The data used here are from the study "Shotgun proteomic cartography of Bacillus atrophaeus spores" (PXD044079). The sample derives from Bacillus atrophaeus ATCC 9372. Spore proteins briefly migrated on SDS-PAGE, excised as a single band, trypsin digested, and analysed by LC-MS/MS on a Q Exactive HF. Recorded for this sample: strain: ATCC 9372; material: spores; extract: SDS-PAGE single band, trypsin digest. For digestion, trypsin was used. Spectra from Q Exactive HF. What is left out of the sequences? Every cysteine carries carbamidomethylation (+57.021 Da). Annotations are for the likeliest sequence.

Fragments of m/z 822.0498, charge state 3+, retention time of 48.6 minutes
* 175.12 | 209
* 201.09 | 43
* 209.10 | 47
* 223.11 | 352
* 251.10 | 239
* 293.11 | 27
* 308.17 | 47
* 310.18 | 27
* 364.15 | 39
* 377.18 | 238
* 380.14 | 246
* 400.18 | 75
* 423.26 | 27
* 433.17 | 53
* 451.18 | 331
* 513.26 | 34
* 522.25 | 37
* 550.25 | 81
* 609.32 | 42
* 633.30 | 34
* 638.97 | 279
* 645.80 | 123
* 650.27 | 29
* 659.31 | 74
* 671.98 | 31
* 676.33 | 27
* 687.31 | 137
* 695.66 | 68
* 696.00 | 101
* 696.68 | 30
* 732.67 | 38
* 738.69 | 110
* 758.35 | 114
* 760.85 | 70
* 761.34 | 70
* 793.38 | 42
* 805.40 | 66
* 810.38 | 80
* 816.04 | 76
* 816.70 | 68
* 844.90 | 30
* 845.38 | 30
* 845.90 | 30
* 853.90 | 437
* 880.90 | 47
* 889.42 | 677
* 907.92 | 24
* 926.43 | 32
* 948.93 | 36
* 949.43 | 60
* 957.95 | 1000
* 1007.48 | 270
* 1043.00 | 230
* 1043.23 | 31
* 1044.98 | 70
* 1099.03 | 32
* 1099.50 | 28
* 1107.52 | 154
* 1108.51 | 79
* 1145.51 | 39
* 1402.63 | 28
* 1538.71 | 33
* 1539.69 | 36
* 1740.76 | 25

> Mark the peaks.
175.12 y1; 377.18 y3; 650.27 y6; 645.80 y11++; 760.85 y13++; 810.38 y14++; 853.90 y15++; 889.42 y16++; 957.95 y17++; 1007.48 y18++; 1043.00 y19++; 1107.52 y20++; 738.69 y20+++; 251.10 b2; 380.14 b3; 451.18 b4; 550.25 b5; 687.31 b6; 758.35 b7; 845.38 b8; 1145.51 b21++; 880.90 y16-NH3++; 948.93 y17-H2O++; 949.43 y17-NH3++; 433.17 b4-H2O; 926.43 b9-H2O; 223.11 a2; 522.25 a5; 659.31 a6; 816.04 p-H2O+++; 201.09 internal-EA; 209.10 internal-HA; 293.11 internal-YE; 308.17 internal-AVH; 364.15 internal-YEA

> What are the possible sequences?
SYEAVHASVTENRELQSADSDR, 0.99